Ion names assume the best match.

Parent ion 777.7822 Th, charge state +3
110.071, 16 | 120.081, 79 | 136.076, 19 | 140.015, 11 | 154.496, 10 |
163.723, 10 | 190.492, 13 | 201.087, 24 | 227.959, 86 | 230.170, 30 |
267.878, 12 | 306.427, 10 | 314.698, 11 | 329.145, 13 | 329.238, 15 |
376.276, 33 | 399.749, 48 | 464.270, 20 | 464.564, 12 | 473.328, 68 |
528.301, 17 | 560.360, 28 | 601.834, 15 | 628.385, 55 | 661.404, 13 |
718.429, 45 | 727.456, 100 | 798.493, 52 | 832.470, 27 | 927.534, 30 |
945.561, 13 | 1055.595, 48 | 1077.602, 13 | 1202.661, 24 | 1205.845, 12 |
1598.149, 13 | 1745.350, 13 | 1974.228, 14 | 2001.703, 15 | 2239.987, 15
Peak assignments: y1 +K(+229.16) (376.276), y2 +P (473.328), y3 +S (560.360), y4 +T (661.404), y5 +G (718.429), y6 +N (832.470), y7 +L (945.561), b1 +(+229.16)-V (329.238), b4 +AVE (628.385), b5 +V (727.456), b6 +A (798.493), b7 +E (927.534), b8 +Q (1055.595), b9 +F (1202.661), int(AE) (201.087), int(AEQ) (329.145), imm. F (120.081), intact tag (230.170)
ID: (+229.16)-VAVEVAEQFIALNGTSPK(+229.16) (almost certain, 99%)
Elemental formula: C100[13C]8H177N23[15N]2O31
Precursor mass error: -0.2 ppm
Backbone bonds with an ion: 14 of 17
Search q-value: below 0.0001
Protein: GH03305p (Phgdh, Q9VKI8)
Observed mass: 2330.325 Da

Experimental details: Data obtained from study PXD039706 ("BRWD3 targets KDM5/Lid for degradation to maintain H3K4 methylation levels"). Organism: Drosophila melanogaster. Sample details: material: embryos; time: 18-24 h after egg laying; extract: anti-HA immunoprecipitation; mixed conditions: BRWD3-HA IP and Oregon-R control IP, 3 replicates each. Peptides were produced with trypsin as the protease. The fragmentation method was HCD, and the measurements were made on Orbitrap Fusion.